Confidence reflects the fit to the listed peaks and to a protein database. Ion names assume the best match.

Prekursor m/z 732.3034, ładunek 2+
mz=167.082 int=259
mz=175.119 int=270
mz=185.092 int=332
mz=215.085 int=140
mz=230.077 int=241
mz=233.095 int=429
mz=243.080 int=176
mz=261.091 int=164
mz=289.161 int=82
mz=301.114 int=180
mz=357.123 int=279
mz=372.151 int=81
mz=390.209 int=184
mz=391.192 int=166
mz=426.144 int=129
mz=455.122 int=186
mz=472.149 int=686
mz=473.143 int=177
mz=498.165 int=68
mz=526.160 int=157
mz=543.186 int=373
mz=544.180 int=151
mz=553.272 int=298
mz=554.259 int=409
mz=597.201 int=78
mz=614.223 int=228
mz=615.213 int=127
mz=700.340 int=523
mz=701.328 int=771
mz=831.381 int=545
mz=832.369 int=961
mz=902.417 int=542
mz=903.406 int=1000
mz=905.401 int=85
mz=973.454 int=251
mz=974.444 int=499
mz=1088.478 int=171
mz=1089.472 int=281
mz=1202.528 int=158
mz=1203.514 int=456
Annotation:
- 175.119: y1+ +R
- 391.192: y3+ +TN[Deamidated]
- 554.259: y4+ +Y
- 701.328: y5+ +F
- 832.369: y6+ +M
- 903.406: y7+ +A
- 974.444: y8+ +A
- 1089.472: y9+ +D
- 1203.514: y10+ +N
- 261.091: b2+ +EM
- 243.080: b2-H2O+
- 357.123: b3-H2O+
- 472.149: b4-H2O+
- 543.186: b5-H2O+
- 614.223: b6-H2O+
- 615.213: b6-NH3+
- 233.095: a2+
- 230.077: internal ND
- 301.114: internal NDA
- 372.151: internal NDAA
Ranking: {"EMNDAAMFYTN[Deamidated]R": 0.90}
PTMs: deamidation on N11
Molecular formula: C61H90N16O22S2
Theoretical neutral mass: 1462.5857 Da
Precursor error: +4.5 ppm
Bond coverage: 9 of 11
Protein: Adenylyl cyclase-associated protein 1 (CAP1, Q01518)
Protein positions: 156-167
Organism: Homo sapiens
Residues whose order the peaks leave open: E1-M2, T10-N11

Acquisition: The sample is from Homo sapiens. The proteins were cleaved with trypsin. The peptide ions were fragmented by HCD.